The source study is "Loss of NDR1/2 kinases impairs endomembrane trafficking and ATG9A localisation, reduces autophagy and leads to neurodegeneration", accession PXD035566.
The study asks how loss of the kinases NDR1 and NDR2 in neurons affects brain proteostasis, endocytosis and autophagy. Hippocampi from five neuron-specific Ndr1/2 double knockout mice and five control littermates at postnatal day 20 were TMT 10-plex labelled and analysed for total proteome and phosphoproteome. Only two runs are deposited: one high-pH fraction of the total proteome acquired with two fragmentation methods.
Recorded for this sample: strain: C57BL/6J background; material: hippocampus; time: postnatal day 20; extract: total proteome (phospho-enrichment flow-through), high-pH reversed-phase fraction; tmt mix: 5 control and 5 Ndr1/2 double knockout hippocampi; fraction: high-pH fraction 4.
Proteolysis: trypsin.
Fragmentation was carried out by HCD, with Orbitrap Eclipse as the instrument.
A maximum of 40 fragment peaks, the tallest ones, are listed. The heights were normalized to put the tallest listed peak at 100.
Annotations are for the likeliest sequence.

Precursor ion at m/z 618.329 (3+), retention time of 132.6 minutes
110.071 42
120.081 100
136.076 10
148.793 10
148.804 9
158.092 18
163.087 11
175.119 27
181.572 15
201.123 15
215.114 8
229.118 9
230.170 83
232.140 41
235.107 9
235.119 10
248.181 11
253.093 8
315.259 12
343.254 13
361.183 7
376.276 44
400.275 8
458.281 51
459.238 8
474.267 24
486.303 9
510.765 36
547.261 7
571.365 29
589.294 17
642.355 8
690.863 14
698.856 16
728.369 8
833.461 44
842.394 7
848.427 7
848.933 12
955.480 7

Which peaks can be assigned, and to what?
immonium F = 120.081, y(1)-NH3 = 158.092, y(1) = 175.119, internal-DL-CO = 201.123, y(2)-NH3 = 215.114, internal-DL = 229.118, cleaved tag = 230.170, y(2) = 232.140, a(1) = 315.259, b(1) = 343.254, y(3) = 361.183, b(2) = 458.281, y(4) = 474.267, y(8)(2+) = 510.765, internal-DFQR = 547.261, b(3) = 571.365, y(5) = 589.294, y(6)-NH3 = 728.369, b(5) = 833.461

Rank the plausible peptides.
[+229.1629]-IDLFDFQRDIEGR
Probability correct: 0.99

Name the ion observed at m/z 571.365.
Identity of m/z 571.365: b(3) - the first 3 residues (IDL), charge 1+.